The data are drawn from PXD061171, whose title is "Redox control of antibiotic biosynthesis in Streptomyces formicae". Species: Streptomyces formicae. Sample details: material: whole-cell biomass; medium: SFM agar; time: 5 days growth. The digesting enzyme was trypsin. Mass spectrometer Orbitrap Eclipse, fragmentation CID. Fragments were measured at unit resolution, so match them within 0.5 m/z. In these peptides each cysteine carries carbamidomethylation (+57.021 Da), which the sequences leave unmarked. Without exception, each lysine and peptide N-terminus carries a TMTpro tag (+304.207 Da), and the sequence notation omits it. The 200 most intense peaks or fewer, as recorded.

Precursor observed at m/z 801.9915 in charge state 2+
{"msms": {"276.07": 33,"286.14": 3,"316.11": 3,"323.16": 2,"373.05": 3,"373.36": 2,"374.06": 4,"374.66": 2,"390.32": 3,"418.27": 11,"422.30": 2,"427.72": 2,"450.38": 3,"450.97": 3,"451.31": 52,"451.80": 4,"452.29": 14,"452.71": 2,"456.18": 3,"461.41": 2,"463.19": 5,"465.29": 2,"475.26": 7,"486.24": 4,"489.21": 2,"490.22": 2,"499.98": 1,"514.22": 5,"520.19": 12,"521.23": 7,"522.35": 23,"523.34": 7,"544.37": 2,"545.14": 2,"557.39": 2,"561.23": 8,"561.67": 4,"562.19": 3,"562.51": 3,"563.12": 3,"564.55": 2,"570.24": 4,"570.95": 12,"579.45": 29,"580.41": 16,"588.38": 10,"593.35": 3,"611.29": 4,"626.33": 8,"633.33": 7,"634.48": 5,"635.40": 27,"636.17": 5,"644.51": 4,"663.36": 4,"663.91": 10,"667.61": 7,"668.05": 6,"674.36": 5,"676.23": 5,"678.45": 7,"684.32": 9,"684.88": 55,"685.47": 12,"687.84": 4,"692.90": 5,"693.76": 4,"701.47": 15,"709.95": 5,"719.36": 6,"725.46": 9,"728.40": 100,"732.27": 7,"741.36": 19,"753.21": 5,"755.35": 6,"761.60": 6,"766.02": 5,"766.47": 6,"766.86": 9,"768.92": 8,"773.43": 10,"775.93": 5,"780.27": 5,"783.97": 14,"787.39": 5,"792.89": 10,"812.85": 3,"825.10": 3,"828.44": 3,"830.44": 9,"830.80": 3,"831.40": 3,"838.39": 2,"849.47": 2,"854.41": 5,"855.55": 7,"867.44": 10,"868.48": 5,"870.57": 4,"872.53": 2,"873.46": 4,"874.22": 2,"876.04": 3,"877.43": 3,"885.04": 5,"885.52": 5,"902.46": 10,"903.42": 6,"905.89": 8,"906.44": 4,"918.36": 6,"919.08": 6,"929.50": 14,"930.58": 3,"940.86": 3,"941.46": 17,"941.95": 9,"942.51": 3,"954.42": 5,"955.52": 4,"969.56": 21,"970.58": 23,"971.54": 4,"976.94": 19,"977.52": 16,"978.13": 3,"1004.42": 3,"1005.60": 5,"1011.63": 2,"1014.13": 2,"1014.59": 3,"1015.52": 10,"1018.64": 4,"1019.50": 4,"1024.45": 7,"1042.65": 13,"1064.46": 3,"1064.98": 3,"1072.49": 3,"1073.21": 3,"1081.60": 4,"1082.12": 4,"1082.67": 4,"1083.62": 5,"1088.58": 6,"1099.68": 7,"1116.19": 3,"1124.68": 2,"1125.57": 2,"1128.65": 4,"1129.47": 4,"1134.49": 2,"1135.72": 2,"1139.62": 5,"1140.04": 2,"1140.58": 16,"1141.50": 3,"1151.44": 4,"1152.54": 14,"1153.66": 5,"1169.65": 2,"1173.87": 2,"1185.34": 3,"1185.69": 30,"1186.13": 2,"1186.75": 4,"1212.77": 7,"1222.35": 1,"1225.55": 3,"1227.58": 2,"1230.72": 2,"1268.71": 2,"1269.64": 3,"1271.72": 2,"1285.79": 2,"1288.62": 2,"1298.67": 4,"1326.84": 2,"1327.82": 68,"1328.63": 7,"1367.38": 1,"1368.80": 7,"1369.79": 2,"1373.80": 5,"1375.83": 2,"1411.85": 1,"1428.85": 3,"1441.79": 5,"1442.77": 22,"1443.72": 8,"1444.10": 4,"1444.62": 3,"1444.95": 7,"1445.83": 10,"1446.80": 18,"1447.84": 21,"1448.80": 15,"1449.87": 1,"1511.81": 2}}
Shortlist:
* LGLIEVLGLDTR, almost certain
Modified residues: only the fixed ones
Monoisotopic mass: 1601.9677 Da
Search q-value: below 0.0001
Protein match: PE-PGRS family protein (KY5_4202c, A0A291QBP6)
Neutral mass: 1601.968 Da
Residues whose order the peaks leave open: none
Labelled peaks: 1327.82 [b10] | 276.07 [y2] | 1185.69 [y11] | 701.47 [b4] | 929.50 [b6] | 1042.65 [b7] | 418.27 [b1] | 902.46 [y8] | 588.38 [b3] | 1015.52 [y9] | 773.43 [y7] | 792.89 [parent-H2O(2+)] | 830.44 [b5] | 561.23 [y5] | 1212.77 [b9] | 1328.63 [b10 isotope] | 1099.68 [b8] | 475.26 [b2] | 903.42 [y8 isotope] | 674.36 [y6] | 1128.65 [y10] | 930.58 [b6 isotope] | 390.32 [a1] | 1428.85 [b11]